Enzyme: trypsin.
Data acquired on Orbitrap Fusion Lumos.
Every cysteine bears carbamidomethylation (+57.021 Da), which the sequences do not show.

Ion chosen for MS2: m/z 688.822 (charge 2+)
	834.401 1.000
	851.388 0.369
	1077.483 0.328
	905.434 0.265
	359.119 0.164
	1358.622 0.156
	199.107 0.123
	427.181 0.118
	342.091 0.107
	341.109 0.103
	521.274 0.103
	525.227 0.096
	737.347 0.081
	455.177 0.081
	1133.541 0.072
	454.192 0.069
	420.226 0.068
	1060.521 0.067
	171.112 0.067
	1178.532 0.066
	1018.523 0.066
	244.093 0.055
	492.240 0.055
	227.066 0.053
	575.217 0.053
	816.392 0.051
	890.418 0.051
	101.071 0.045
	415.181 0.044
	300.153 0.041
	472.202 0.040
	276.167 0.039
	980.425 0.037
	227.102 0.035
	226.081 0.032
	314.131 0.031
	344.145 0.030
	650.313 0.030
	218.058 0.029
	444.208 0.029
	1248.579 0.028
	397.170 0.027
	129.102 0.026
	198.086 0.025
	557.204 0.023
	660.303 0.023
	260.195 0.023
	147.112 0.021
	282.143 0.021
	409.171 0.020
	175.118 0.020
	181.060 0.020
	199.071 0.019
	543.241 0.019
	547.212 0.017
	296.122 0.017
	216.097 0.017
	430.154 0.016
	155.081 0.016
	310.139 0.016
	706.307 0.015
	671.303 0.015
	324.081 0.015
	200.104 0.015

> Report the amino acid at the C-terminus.
K, that is, lysine.

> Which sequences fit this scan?
QDDLAPSETCLK
Certainty: 99%

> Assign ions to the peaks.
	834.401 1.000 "y7"
	851.388 0.369 "?"
	1077.483 0.328 "?"
	905.434 0.265 "y8"
	359.119 0.164 "b3"
	1358.622 0.156 "?"
	199.107 0.123 "?"
	427.181 0.118 "?"
	342.091 0.107 "b3-NH3"
	341.109 0.103 "b3-H2O"
	521.274 0.103 "y4"
	525.227 0.096 "b5-H2O"
	737.347 0.081 "y6"
	455.177 0.081 "b4-NH3"
	1133.541 0.072 "y10"
	454.192 0.069 "b4-H2O"
	420.226 0.068 "y3"
	1060.521 0.067 "?"
	171.112 0.067 "?"
	1178.532 0.066 "?"
	1018.523 0.066 "y9"
	244.093 0.055 "b2"
	492.240 0.055 "?"
	227.066 0.053 "b2-NH3"
	575.217 0.053 "?"
	816.392 0.051 "y7-H2O"
	890.418 0.051 "?"
	101.071 0.045 "a1"
	415.181 0.044 "int. DDLA"
	300.153 0.041 "int. DLA"
	472.202 0.040 "b4"
	276.167 0.039 "?"
	980.425 0.037 "?"
	227.102 0.035 "?"
	226.081 0.032 "b2-H2O"
	314.131 0.031 "int. PSE"
	344.145 0.030 "int. DDL"
	650.313 0.030 "y5"
	218.058 0.029 "?"
	444.208 0.029 "a4"
	1248.579 0.028 "y11"
	397.170 0.027 "?"
	129.102 0.026 "y1-H2O"
	198.086 0.025 "?"
	557.204 0.023 "?"
	660.303 0.023 "?"
	260.195 0.023 "y2"
	147.112 0.021 "y1"
	282.143 0.021 "?"
	409.171 0.020 "?"
	175.118 0.020 "?"
	181.060 0.020 "?"
	199.071 0.019 "?"
	543.241 0.019 "b5"
	547.212 0.017 "?"
	296.122 0.017 "int. PSE-H2O"
	216.097 0.017 "a2"
	430.154 0.016 "?"
	155.081 0.016 "?"
	310.139 0.016 "?"
	706.307 0.015 "?"
	671.303 0.015 "?"
	324.081 0.015 "?"
	200.104 0.015 "?"

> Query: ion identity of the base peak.
The signal at m/z 834.401 is annotated y7: the last 7 residues (PSETCLK), charge 1+.

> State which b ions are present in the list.
b2, b3, b4 and b5.